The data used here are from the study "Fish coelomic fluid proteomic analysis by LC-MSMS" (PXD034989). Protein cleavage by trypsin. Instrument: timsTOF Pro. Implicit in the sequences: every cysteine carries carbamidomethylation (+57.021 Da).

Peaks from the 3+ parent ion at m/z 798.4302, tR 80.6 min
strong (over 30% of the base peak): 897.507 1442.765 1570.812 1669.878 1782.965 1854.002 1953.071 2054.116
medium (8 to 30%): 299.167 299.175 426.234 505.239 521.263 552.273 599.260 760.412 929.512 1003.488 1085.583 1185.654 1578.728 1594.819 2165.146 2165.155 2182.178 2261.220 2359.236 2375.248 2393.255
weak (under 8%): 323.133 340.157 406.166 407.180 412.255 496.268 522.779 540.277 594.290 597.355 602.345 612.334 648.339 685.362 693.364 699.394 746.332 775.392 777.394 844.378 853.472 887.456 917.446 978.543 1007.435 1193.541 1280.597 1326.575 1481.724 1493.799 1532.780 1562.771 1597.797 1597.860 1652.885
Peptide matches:
#1 NPQTVALVQGLVEDGAVEELRR 99%
Monoisotopic mass: 2392.2710 Da; Precursor mass error: -0.9 ppm; Matched intensity: 61%; Precursor neutral mass: 2392.269 Da
Assigned peaks: y8 at 929.512, y9(2+) +D at 522.779, y12(2+) +LVE at 693.364, y13 +G at 1442.765, y14 +Q at 1570.812, y15 +V at 1669.878, y16 +L at 1782.965, y17 +A at 1854.002, y18 +V at 1953.071, y19 +T at 2054.116, y20 +Q at 2182.178, y21(3+) +P at 760.412, b3 +NPQ at 340.157, b5 +TV at 540.277, y5-NH3 at 685.362, y14-NH3(2+) at 777.394, y20-NH3 at 2165.155, y21-H2O at 2261.220, b3-NH3 at 323.133, b6-NH3 at 594.290, internal ALVQ at 412.255, internal PQTV at 426.234